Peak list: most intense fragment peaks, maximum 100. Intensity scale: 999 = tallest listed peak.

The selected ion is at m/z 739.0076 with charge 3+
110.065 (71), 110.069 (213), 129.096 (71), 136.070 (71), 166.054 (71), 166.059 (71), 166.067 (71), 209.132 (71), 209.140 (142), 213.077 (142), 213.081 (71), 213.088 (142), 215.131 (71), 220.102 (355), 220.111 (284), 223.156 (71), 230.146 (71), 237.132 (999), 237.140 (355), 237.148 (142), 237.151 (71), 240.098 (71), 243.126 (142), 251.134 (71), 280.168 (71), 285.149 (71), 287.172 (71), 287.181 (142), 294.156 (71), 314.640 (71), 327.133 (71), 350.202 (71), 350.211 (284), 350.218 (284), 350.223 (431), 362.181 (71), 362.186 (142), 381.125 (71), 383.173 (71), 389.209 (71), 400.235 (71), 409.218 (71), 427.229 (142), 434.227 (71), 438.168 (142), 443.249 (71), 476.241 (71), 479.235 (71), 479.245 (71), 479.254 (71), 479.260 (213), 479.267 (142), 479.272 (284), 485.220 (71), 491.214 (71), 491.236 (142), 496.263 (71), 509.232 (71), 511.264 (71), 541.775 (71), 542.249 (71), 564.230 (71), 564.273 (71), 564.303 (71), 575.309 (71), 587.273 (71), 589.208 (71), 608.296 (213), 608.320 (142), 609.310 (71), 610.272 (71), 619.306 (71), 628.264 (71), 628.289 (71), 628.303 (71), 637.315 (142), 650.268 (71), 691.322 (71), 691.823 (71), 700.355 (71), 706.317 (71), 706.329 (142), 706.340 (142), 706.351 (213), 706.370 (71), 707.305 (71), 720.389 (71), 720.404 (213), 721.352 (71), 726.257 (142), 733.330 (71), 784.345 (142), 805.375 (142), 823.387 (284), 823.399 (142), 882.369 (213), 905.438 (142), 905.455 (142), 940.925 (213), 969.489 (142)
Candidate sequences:
1. VHIEEQSPDIGQGVHGM[Oxidation]GT[Phospho]K (0.99)
Modified residues: oxidation on M17 and phosphorylation on T19
Molecular formula: C89H144N27O35PS
Monoisotopic mass: 2213.9776 Da
Error: +10.5 ppm
Share of listed intensity explained: 32%
Bonds covered: 8 of 19
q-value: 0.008
From protein: S-adenosylmethionine synthase (METM, A8HYU5)
Position in protein: 97-116
Specificity: one end was not made by the enzyme
Residues the ladder does not order: V1-H2, Q6-S7, P8-Q12, G13-V14, G16-K20
Matched peaks: 589.208 y5; 726.257 y6; 882.369 y8; 237.132 b2; 350.218 b3; 479.260 b4; 608.296 b5; 823.399 b7; 230.146 y2-H3PO4; 287.172 y3-H3PO4; 491.236 y5-H3PO4; 628.289 y6-H3PO4; 541.775 y11-H3PO4++; 691.322 y14-H3PO4++; 940.925 y18-H3PO4++; 110.065 b2-H2O++; 805.375 b7-H2O; 509.232 b9-H2O++; 209.140 a2; 706.340 prec-H3PO4+++; 733.330 prec-NH3+++; 294.156 internal GVH; 110.069 immonium H; 691.823 y14-H3PO4++ 13C

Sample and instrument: Sample source (organism): Chlamydomonas reinhardtii. The digesting enzyme was trypsin. The instrument was TripleTOF 5600.